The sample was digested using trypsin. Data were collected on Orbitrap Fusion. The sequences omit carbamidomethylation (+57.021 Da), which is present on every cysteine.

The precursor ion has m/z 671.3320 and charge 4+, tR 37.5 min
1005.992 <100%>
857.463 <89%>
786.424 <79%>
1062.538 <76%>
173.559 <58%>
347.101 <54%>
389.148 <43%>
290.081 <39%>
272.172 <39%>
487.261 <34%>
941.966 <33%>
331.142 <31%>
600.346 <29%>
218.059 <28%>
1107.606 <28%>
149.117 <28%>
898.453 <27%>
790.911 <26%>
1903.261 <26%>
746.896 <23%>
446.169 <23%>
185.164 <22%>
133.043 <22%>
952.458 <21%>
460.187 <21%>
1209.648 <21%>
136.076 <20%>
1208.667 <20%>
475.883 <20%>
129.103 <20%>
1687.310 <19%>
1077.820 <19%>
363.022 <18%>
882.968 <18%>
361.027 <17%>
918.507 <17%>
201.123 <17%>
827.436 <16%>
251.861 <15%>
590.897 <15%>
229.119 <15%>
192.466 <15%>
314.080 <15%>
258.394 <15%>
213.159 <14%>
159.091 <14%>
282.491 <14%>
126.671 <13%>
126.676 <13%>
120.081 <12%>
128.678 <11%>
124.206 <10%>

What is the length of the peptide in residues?
24 residues in total.

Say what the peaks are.
120.081 imm. F, 133.043 imm. C(cam), 159.091 imm. W, 185.164 internal VI-CO, 201.123 internal EV-CO, 213.159 internal VI, 218.059 internal GC, 229.119 internal EV, 272.172 y2, 290.081 internal CE, 331.142 b3, 347.101 internal GCE, 389.148 internal CEV, 446.169 internal GCEV, 460.187 b4, 487.261 y4, 600.346 y5, 746.896 y12²⁺, 786.424 y6, 857.463 y7, 898.453 y15²⁺, 941.966 y16²⁺, 1005.992 y18²⁺, 1062.538 y19²⁺, 1107.606 y9, 1208.667 y10

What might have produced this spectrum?
IGCEVIGASTDSHFTHLAWINTPR
Match confidence: 0.99